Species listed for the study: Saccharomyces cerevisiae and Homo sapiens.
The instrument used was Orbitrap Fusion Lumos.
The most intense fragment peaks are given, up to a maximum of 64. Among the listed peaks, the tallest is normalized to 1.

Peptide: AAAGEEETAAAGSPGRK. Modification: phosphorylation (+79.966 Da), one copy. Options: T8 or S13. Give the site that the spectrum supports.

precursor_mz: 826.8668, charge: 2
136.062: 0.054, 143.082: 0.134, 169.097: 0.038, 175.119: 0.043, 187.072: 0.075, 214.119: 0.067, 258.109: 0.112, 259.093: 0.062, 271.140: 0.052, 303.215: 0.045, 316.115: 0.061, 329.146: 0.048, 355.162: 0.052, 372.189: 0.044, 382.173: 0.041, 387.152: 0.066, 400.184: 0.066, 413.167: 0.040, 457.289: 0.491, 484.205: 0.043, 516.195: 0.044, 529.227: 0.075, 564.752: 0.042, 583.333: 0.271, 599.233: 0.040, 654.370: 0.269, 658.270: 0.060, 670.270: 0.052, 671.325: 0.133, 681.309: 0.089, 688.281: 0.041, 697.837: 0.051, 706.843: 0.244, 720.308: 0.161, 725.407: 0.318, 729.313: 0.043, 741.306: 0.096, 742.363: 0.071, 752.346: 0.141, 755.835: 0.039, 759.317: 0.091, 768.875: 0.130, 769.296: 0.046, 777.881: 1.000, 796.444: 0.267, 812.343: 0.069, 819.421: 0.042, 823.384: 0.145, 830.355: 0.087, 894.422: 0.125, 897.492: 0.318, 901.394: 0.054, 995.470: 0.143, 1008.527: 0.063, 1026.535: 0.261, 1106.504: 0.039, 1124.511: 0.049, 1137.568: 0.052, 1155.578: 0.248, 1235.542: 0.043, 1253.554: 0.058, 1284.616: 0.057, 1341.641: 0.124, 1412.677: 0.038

The site is S13, that is, AAAGEEETAAAGS(ph)PGRK. When tested against y7 at 752.346, y8 at 823.384 and y9 at 894.422, the placement at S13 holds and the placement at T8 does not.

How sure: 0.99
Assignments:
- 143.082: b2
- 187.072: internal GE
- 214.119: b3
- 258.109: internal AGE
- 259.093: internal EE
- 271.140: b4
- 303.215: y2
- 316.115: internal GEE
- 329.146: internal AAGE
- 372.189: a5
- 382.173: b5-H2O
- 387.152: internal AGEE
- 400.184: b5
- 457.289: y4
- 529.227: b6
- 583.333: y6-H3PO4
- 654.370: y7-H3PO4
- 658.270: b7
- 671.325: y14-H3PO4^2
- 681.309: y6
- 706.843: y15-H3PO4^2
- 720.308: y14^2
- 725.407: y8-H3PO4
- 741.306: b8-H2O
- 742.363: y16-H3PO4^2
- 752.346: y7
- 755.835: y15^2
- 759.317: b8
- 777.881: precursor-H3PO4^2
- 796.444: y9-H3PO4
- 812.343: b9-H2O
- 823.384: y8
- 830.355: b9
- 894.422: y9
- 897.492: y10-H3PO4
- 901.394: b10
- 995.470: y10
- 1026.535: y11-H3PO4
- 1106.504: y11-H2O
- 1124.511: y11
- 1155.578: y12-H3PO4
- 1235.542: y12-H2O
- 1253.554: y12
- 1284.616: y13-H3PO4
- 1341.641: y14-H3PO4
- 1412.677: y15-H3PO4